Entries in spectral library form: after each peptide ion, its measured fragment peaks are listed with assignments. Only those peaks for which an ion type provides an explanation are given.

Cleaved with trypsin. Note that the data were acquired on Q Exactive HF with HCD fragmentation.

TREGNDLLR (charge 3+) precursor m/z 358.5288
157.109 2 y1-H2O
158.092 14 y1-NH3
159.076 4 internal EG-CO
169.060 5 internal EG-H2O
175.119 88 y1
187.072 3 internal EG
240.143 3 b2-H2O
241.129 17 b2-NH3
258.156 10 b2
271.177 12 y2-NH3
288.203 100 y2
387.201 4 b3
401.288 19 y3
444.222 10 b4
498.304 4 y4-H2O
516.314 11 y4
530.271 2 a5
540.254 2 b5-H2O
541.238 3 b5-NH3
558.263 14 b5
655.281 3 b6-H2O
656.263 13 b6-NH3
673.288 22 b6
Estimated confidence: 99%

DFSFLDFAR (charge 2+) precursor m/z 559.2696
120.081 66 immonium F
158.092 3 y1-NH3
175.119 20 y1
191.119 1 internal FA-CO
201.123 11 internal LD-CO
219.113 2 internal FA
229.118 6 internal LD
233.165 6 internal FL-CO
235.108 100 a2
245.092 1 b2-H2O
246.156 4 y2
261.160 2 internal FL
263.103 20 b2
332.124 12 b3-H2O
334.142 1 internal DFA
350.134 5 b3
376.194 5 y3-NH3
393.224 21 y3
463.219 1 internal SFLD
479.193 1 b4-H2O
491.224 1 y4-NH3
508.252 18 y4
604.311 2 y5-NH3
621.335 23 y5
768.404 16 y6
837.421 1 y7-H2O
855.436 36 y7
Estimated confidence: 99%

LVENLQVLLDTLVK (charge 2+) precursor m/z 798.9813
129.102 12 y1-H2O
130.086 10 y1-NH3
147.113 18 y1
185.165 100 a2
187.144 6 internal TL-CO
197.129 3 internal TL-H2O
199.180 3 internal LL-CO
200.139 17 internal NL-CO
201.124 5 internal VE-CO
213.160 49 b2
215.140 5 internal TL
216.098 5 internal EN-CO
226.082 9 internal EN-H2O
227.177 2 internal LL
228.134 13 internal NL
229.117 7 internal VE
242.149 8 internal LQ
244.093 20 internal EN
246.181 12 y2
312.153 6 internal LDT-H2O
314.210 3 a3
324.193 2 b3-H2O
330.166 6 internal LDT
339.166 12 internal ENL-H2O
341.218 7 internal LQV
342.202 12 b3
343.161 8 internal VEN
356.192 7 internal NLQ
357.176 11 internal ENL
359.266 5 y3
429.238 2 internal DTLV
438.231 2 b4-H2O
439.222 4 b4-NH3
443.252 6 internal LLDT
455.265 3 internal NLQV
456.247 12 b4
460.313 17 y4
485.237 3 internal ENLQ
541.332 4 a5
551.320 3 b5-H2O
552.305 4 b5-NH3
569.331 9 b5
575.342 12 y5
680.363 4 b6-NH3
688.426 17 y6
697.382 3 b6
779.433 3 b7-NH3
796.465 2 b7
801.509 27 y7
900.577 20 y8
1010.631 3 y9-H2O
1011.608 8 y9-NH3
1028.633 22 y9
1141.726 7 y10
1255.764 8 y11
1367.784 2 y12-NH3
1384.808 11 y12
Estimated confidence: 99%

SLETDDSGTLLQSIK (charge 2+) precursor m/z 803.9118
129.102 8 y1-H2O
130.086 7 y1-NH3
147.113 15 y1
159.077 2 internal GT
173.128 100 a2
187.144 2 internal TL-CO
199.073 1 internal TD-H2O
201.123 43 b2
203.066 1 internal DS
203.103 2 internal ET-CO
213.087 5 internal ET-H2O
215.140 3 internal TL
217.082 2 internal TD
231.063 1 internal DD
231.098 2 internal ET
242.150 1 internal LQ
243.134 2 internal LE
260.197 4 y2
312.155 1 b3-H2O
330.167 7 b3
332.110 1 internal TDD
347.229 11 y3
457.281 2 y4-H2O
458.263 4 y4-NH3
475.289 10 y4
588.372 10 y5
701.452 4 y6
859.525 7 y8
946.555 8 y9
1061.585 5 y10
1176.619 7 y11
1277.658 10 y12
1388.690 2 y13-H2O
1406.708 5 y13
Estimated confidence: 99%

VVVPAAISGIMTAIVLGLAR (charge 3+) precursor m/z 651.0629
141.102 5 internal PA-CO
169.097 15 internal PA
171.149 61 a2
175.119 16 y1
199.144 100 b2
229.130 9 y2-NH3
240.134 28 internal PAA
298.214 13 b3
353.220 5 internal PAAI
359.240 6 y3
416.262 48 y4
529.343 25 y5
628.416 29 y6
741.495 18 y7
812.534 13 y8
913.580 12 y9
1301.776 7 y13
Estimated confidence: 99%